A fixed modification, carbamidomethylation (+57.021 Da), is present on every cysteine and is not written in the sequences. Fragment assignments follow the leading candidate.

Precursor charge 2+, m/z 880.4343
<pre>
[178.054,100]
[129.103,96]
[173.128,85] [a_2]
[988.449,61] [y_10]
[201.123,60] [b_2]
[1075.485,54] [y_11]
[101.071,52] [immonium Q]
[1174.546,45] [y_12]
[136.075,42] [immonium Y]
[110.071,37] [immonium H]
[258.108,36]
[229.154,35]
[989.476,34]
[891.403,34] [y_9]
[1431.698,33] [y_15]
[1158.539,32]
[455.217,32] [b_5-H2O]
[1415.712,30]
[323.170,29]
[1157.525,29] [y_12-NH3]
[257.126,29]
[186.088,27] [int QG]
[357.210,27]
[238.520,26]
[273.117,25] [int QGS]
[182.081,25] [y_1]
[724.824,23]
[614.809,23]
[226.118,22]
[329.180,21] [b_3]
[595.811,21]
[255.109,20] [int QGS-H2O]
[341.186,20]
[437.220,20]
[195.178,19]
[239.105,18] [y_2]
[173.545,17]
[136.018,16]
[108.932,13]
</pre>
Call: SIQGSIVSPHTAATNGGY - fairly confident
Formula: C75H118N22O27
Monoisotopic mass: 1758.8537 Da
Error: +0.2 ppm
Matched intensity: 51%
Backbone bonds with an ion: 8 of 17
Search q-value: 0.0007
Protein: Cilia- and flagella-associated protein 276 (CFAP276, Q5T5A4)
Taxon: Homo sapiens
Stretches of unproven order: S1-I2, G4-I6, H10-G16

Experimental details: Source organism: Homo sapiens. Sample details: material: sperm; extract: acid-extracted protamines, gel bands of protamine 1 and 2. Proteins were subjected to digestion with chymotrypsin. The mass spectrometer was Orbitrap Fusion Lumos.